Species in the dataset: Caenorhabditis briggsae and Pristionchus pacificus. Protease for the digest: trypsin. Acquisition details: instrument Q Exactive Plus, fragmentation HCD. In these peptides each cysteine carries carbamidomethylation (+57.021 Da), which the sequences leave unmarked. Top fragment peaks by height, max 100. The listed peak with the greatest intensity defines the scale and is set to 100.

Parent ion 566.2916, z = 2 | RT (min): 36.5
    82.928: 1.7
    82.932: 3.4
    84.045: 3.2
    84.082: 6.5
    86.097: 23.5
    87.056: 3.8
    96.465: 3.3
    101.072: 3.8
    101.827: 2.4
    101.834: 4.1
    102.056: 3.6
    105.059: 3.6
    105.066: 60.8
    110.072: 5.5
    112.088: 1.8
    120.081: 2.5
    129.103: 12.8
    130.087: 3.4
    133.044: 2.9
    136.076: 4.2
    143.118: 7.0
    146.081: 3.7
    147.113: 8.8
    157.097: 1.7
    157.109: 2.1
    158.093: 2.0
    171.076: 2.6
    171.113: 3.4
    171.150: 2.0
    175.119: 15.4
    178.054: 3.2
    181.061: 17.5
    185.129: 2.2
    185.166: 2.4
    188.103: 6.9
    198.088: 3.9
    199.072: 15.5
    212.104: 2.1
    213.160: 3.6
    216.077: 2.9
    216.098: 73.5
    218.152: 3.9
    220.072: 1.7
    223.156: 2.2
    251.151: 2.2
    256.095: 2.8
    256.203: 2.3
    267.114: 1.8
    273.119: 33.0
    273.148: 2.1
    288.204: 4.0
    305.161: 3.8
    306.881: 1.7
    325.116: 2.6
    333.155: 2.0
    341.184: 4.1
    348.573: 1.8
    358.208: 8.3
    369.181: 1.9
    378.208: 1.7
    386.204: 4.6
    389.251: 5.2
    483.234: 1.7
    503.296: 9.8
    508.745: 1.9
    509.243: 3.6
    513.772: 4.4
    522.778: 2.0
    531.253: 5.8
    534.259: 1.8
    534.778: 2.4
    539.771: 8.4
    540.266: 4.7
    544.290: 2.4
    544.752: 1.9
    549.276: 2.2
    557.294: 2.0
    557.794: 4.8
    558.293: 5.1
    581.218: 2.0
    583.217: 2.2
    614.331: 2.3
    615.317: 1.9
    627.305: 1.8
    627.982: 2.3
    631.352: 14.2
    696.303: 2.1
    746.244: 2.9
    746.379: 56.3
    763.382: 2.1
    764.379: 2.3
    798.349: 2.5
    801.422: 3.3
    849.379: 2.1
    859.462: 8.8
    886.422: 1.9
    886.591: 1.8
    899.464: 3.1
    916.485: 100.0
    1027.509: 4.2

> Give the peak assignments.
175.12 → y1
288.20 → y2
389.25 → y3
503.30 → y4
631.35 → y5
746.38 → y6
859.46 → y7
916.49 → y8
522.78 → y9++
216.10 → b2
273.12 → b3
386.20 → b4
157.11 → y1-H2O
158.09 → y1-NH3
614.33 → y5-NH3
899.46 → y8-NH3
1027.51 → y9-NH3
513.77 → y9-H2O++
198.09 → b2-H2O
199.07 → b2-NH3
256.10 → b3-NH3
369.18 → b4-NH3
188.10 → a2
358.21 → a4
143.12 → GI-CO internal
171.11 → GI internal
84.05 → immonium Q-NH3
86.10 → immonium L/I
87.06 → immonium N
101.07 → immonium Q
112.09 → immonium R-NH3

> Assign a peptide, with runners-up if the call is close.
SQGIDQNTLR [almost certain]

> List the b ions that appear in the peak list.
b2, b3 and b4.